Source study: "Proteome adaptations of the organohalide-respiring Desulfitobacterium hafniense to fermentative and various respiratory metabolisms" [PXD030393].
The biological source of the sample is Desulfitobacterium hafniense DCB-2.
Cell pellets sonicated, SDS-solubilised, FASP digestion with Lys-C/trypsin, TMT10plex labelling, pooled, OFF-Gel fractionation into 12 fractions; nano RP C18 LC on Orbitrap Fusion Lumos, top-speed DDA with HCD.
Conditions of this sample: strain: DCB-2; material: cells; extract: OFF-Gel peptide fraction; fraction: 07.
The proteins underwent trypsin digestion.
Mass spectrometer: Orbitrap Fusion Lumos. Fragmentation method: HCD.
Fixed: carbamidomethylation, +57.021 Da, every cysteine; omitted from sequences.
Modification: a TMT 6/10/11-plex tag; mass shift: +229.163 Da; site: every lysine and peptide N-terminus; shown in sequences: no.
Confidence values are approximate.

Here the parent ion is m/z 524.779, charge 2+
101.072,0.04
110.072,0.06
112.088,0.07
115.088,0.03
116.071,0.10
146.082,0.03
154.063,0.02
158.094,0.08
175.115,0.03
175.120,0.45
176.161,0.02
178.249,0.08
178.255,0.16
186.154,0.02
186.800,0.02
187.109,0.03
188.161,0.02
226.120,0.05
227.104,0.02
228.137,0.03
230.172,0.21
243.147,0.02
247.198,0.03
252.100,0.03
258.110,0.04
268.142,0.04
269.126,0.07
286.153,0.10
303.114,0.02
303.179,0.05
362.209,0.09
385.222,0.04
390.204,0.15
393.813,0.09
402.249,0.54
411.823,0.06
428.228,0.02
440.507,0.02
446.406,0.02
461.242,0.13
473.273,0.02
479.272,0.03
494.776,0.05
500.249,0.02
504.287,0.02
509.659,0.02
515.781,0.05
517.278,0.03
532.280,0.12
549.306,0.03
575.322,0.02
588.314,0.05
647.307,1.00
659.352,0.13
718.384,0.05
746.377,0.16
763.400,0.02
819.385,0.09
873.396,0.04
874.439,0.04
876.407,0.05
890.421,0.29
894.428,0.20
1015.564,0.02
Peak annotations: y1 +R = 175.120; y2 +Q = 303.179; y3 +V = 402.249; y4 +D = 517.278; y5 +A = 588.314; y6 +A = 659.352; b1 +C = 390.204; b2 +A = 461.242; b3 +A = 532.280; b4 +D = 647.307; b5 +V = 746.377; b6 +Q = 874.439; y1-NH3 = 158.094; y2-NH3 = 286.153; y3-NH3 = 385.222; y4-NH3 = 500.249; a1 = 362.209; a3 = 504.287; a5 = 718.384; VQ internal = 228.137; AAD internal = 258.110; imm(Q) = 101.072; imm(R-NH3) = 112.088; whole tag = 230.172
Proposed peptide: CAADVQR (0.99)
Mods: only the fixed ones | Elemental formula: C39[13C]4H74N13[15N]O14S | Theoretical neutral mass: 1047.5334 Da | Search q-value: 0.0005 | Source protein: Citryl-CoA lyase (Dhaf_3086, B8G048) | Position in protein: 97-103 | Species: Desulfitobacterium hafniense | Neutral mass: 1047.543 Da | Termini: one end was not made by the enzyme